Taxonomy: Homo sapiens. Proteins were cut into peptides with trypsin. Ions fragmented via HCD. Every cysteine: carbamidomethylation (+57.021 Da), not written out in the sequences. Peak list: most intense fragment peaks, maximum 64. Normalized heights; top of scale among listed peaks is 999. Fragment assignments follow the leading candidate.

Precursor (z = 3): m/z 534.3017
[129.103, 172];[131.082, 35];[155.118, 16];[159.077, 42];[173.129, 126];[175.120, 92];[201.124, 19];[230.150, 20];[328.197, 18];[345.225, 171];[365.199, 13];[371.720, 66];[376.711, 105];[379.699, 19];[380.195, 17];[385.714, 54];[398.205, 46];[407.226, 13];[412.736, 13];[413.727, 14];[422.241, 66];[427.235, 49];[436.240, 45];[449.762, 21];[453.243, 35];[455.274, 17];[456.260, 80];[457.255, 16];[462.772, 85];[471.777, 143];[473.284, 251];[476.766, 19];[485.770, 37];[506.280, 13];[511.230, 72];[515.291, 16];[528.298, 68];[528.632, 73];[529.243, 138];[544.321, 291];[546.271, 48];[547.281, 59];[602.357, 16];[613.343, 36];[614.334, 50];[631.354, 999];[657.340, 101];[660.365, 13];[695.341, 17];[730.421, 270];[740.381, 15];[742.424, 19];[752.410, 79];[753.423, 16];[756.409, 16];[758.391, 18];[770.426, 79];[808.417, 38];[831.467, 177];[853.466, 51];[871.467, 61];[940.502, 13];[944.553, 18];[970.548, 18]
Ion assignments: 131.082 -> GT-28 internal; 159.077 -> GT internal; 173.129 -> TV-28 internal; 175.120 -> y1; 201.124 -> TV internal; 230.150 -> TK internal; 328.197 -> y3-17; 345.225 -> y3; 376.711 -> b7-18^2; 380.195 -> b4-18; 385.714 -> b7^2; 398.205 -> b4; 427.235 -> b8-18^2; 436.240 -> b8^2; 455.274 -> y4-18; 456.260 -> y4-17; 473.284 -> y4; 476.766 -> b9-18^2; 485.770 -> b9^2; 511.230 -> b5-18; 528.298 -> precursor-18^3; 528.632 -> precursor-18^3 13C; 529.243 -> b5; 544.321 -> y5; 613.343 -> y6-18; 631.354 -> y6; 657.340 -> b6; 730.421 -> y7; 752.410 -> b7-18; 770.426 -> b7; 831.467 -> y8; 853.466 -> b8-18; 871.467 -> b8; 944.553 -> y9; 970.548 -> b9
Candidates, best first:
- (pyro)-QGTKMKLTVSAQGIR (99%)
Mods: cyclisation to pyroglutamate on the N-terminus | Formula: C68H121N21O21S | Calculated mass: 1599.8767 Da | Intensity explained: 78% | Protein: Protein FAM43A (FAM43A, Q8N2R8) | Residues: 105-119 | Measured neutral mass: 1599.883 Da